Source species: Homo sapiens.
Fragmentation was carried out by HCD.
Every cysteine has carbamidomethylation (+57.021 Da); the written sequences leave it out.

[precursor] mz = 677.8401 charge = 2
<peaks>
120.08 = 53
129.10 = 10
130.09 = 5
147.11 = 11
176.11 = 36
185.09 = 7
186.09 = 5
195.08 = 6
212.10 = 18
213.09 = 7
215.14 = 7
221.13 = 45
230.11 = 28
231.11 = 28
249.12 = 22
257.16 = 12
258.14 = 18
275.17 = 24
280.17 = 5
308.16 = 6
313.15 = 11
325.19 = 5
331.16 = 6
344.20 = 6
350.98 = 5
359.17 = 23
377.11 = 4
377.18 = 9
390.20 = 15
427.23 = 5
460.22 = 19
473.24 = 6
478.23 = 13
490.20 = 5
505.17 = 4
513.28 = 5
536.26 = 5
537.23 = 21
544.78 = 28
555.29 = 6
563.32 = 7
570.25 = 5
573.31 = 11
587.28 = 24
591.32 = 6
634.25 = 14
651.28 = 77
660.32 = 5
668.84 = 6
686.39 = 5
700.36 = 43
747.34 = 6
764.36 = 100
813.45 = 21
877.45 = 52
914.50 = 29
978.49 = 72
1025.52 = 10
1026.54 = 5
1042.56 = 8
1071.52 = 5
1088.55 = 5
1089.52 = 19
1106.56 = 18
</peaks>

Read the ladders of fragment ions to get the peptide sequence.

Precursor record: m/z 677.8401 | charge 2+ | neutral mass 1353.666 Da.

y series read C-terminus first; origin at water plus a proton (19.018):
y1 147.11: +128.09 = K
y2 275.17: +128.06 = Q
y3 390.20: +115.03 = D
y4 537.23: +147.03 = M(+15.99)
y5 651.28: +114.05 = N
y6 764.36: +113.08 = L/I
y7 877.45: +113.09 = L/I
y8 978.49: +101.04 = T
y9 1106.56: +128.07 = Q
Subtracting the last y ion from MH+: 248.11 = a gap that may be F + T (this step gives no order)

Start at 1.007 (a proton) and follow the b series from the N-terminus:
b2 249.12: +248.11 = a gap that may be F + T (this step gives no order)
b3 377.18: +128.06 = Q
b4 478.23: +101.05 = T
b5 591.32: +113.09 = L/I

Partial sequence: (248.11 Da)QTLLNM[Oxidation]DQK. L is written for L/I.

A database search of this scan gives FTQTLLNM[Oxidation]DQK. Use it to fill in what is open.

Gap 248.11 -> FT (248.116)
The peptide's calculated mass is 1353.660 Da.

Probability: 99%
Labelled peaks: 764.36: y_6 | 651.28: y_5 | 978.49: y_8 | 120.08: Imm-F | 877.45: y_7 | 221.13: a_2 | 700.36: y_6-CH4SO | 914.50: y_8-CH4SO | 231.11: b_2-H2O | 230.11: TQ internal | 544.78: y_9-H2O++ | 587.28: y_5-CH4SO | 275.17: y_2 | 359.17: b_3-H2O | 249.12: b_2 | 813.45: y_7-CH4SO | 537.23: y_4 | 460.22: b_4-H2O | 1089.52: y_9-NH3 | 1106.56: y_9 | 212.10: TQ-H2O internal | 258.14: y_2-NH3 | 390.20: y_3 | 634.25: y_5-NH3 | 478.23: b_4 | 257.16: y_2-H2O | 147.11: y_1 | 573.31: b_5-H2O | 313.15: TQT-H2O internal | 129.10: y_1-H2O | 377.18: b_3 | 1042.56: y_9-CH4SO | 215.14: TL internal | 563.32: a_5 | 747.34: y_6-NH3 | 591.32: b_5 | 668.84: prec-H2O++ | 331.16: TQT internal | 473.24: y_4-CH4SO | 130.09: y_1-NH3 | 490.20: LNM[Oxidation]D internal | 1088.55: y_9-H2O | 686.39: b_6-H2O | 377.11: NM[Oxidation]D internal | 505.17: NM[Oxidation]DQ internal